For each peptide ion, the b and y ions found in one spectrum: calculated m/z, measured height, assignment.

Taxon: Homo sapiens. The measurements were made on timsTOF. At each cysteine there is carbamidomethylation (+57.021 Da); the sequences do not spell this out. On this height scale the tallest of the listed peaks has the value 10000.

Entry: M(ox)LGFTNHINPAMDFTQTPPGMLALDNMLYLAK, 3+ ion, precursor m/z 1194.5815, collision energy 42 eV
```
331.2340	4482 y3
465.2166	4023 b4
494.2973	4656 y4
607.3813	2988 y5
738.4219	3218 y6
823.9359	6323 y15^2
917.9162	8159 b16^2
930.4502	4656 b8
938.4890	3333 y17^2
967.4918	2069 y8
968.4400	7588 b17^2
989.0128	1781 y18^2
1016.9664	5171 b18^2
1044.4932	3621 b9
1080.5758	3735 y9
1185.5808	8335 y21^2
1264.6970	2815 y11
1269.6257	10000 y23^2
1646.8645	1781 y15
```

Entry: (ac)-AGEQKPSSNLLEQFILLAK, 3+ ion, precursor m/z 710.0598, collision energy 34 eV
```
300.1190	2474 b3
331.2340	1986 y3
444.3181	2578 y4
471.2198	3101 b9^2
527.7618	4182 b10^2
537.8315	3101 y9^2
556.2726	3135 b5
557.4021	6201 y5
704.4705	4600 y6
740.3574	2021 b7
786.3887	2474 b14^2
827.3893	2544 b8
832.5291	4043 y7
915.0302	2683 y16^2
941.4323	8013 b9
961.5717	10000 y8
1054.5164	4426 b10
1074.6558	1011 y9
1167.6005	1603 b11
1187.7399	1289 y10
1296.6431	2474 b12
```

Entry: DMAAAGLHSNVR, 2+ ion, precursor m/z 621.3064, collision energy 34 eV
```
247.0747	2842 b2
274.1874	6841 y2
318.1118	5718 b3
388.2303	2913 y3
389.1489	4773 b4
460.1860	2211 b5
475.2623	10000 y4
517.2075	1473 b6
612.3212	6597 y5
630.2916	2632 b7
725.4053	3052 y6
767.3505	2211 b8
782.4268	7051 y7
853.4639	6035 y8
924.5010	4316 y9
995.5381	2561 y10
```

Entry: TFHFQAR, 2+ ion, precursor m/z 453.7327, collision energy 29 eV
```
246.1561	1892 y2
374.2146	4939 y3
386.1823	2507 b3
521.2831	10000 y4
533.2507	1215 b4
658.3420	4324 y5
661.3093	1000 b5
732.3464	1123 b6
805.4104	1447 y6
```

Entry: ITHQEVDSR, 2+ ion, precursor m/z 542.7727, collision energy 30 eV
```
262.1510	3464 y2
352.1979	4504 b3
476.2463	5889 y4
480.2565	7871 b4
605.2889	10000 y5
609.2991	5146 b5
708.3675	1683 b6
733.3475	8516 y6
823.3945	3862 b7
870.4064	3069 y7
971.4541	2573 y8
```

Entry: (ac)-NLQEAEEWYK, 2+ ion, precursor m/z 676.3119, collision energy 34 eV
```
270.1448	4912 b2
310.1761	6929 y2
398.2034	7368 b3
496.2554	7017 y3
527.2460	3071 b4
598.2831	6230 b5
625.2980	10000 y4
754.3406	3071 y5
825.3777	3245 y6
856.3683	3684 b7
954.4203	3948 y7
1082.4789	8247 y8
```

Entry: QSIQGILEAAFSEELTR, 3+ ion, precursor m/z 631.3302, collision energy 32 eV
```
389.2507	3054 y3
457.2405	6338 b4
514.2620	5269 b5
627.3461	3511 b6
647.3359	5498 y5
718.3750	2520 y13^2
734.3679	10000 y6
740.4301	2900 b7
869.4727	8320 b8
881.4363	6030 y7
952.4734	4504 y8
1023.5106	4961 y9
```

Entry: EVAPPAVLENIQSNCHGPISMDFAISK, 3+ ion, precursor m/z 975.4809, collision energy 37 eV
```
229.1183	3635 b2
300.1554	3940 b3
397.2082	5332 b4
554.7890	5029 y10^2
565.2980	7881 b6
565.3344	7578 y5
664.3665	6665 b7
680.3614	2666 y6
777.4505	5332 b8
832.3820	10000 y15^2
906.4931	1637 b9
957.4623	4788 b18^2
1009.9748	5273 y18^2
1074.4961	4363 y19^2
1131.0381	3333 y20^2
1180.5541	5518 b22^2
1180.5723	3213 y21^2
1264.6172	4788 y23^2
1313.1437	4121 y24^2
1348.6622	3274 y25^2
1576.7246	2485 y14
```

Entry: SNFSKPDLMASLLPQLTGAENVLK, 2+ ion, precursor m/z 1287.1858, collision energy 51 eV
```
436.1827	10000 b4
473.3082	8569 y4
661.3304	6885 b6
1169.6525	8701 y11
1178.5510	7271 b11
1404.7191	6753 b13
1501.7720	7661 b14
```

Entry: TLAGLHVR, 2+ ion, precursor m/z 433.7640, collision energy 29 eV
```
274.1874	4326 y2
411.2463	4126 y3
524.3303	3809 y4
581.3518	3452 y5
593.3406	1190 b6
652.3889	10000 y6
765.4730	3215 y7
```

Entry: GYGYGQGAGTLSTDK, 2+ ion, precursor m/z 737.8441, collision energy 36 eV
```
221.0921	4443 b2
262.1397	2751 y2
278.1135	9629 b3
363.1874	3015 y3
441.1768	5078 b4
450.2195	5293 y4
498.1983	3281 b5
563.3035	3281 y5
626.2569	2964 b6
664.3512	7197 y6
683.2784	3069 b7
721.3727	10000 y7
754.3155	5078 b8
792.4098	5610 y8
849.4312	4075 y9
912.3846	1799 b10
977.4898	5024 y10
1025.4688	3545 b11
1034.5112	5874 y11
1112.5007	3862 b12
1254.5961	7778 y13
```

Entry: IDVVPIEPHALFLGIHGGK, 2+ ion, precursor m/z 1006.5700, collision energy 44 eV
```
328.1867	10000 b3
398.2146	7339 y4
427.2551	6533 b4
524.3079	4758 b5
568.3202	8389 y6
681.4042	6372 y7
766.4345	8066 b7
828.4727	4517 y8
1184.6674	4355 b11
1246.7054	4033 y12
1375.7480	3306 y13
1585.8849	4839 y15
```

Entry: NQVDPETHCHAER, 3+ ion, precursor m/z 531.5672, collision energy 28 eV
```
243.1088	2422 b2
342.1772	1428 b3
375.1987	1041 y3
405.1772	3535 y6^2
455.7010	3948 y7^2
457.2041	2615 b4
520.2224	4456 y8^2
568.7487	10000 y9^2
626.2622	3245 y10^2
672.2882	2131 y5
675.7964	1913 y11^2
809.3471	1162 y6
910.3948	1404 y7
```

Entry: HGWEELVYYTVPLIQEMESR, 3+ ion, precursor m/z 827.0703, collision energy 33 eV
```
262.1510	3259 y2
381.1670	3840 b3
426.2060	9463 b7^2
446.7133	2678 y7^2
507.7376	4062 b8^2
510.2096	2053 b4
522.2341	2322 y4
551.7817	9688 y9^2
589.2693	1384 b9^2
601.3159	3928 y10^2
639.2521	2812 b5
639.7932	5806 b10^2
651.2767	2722 y5
689.3273	3394 b11^2
737.8537	6162 b12^2
752.3362	2098 b6
779.3352	4106 y6
850.9377	5981 b14^2
851.4046	3438 b7
892.4193	1473 y7
914.9670	2903 b15^2
985.5006	2322 y16^2
1005.5034	1652 y8
1014.4680	2053 b8
1102.5562	10000 y9
1177.5312	2277 b9
1201.6245	1608 y10
1278.5790	2188 b10
1377.6473	2188 b11
1587.7842	1875 b13
```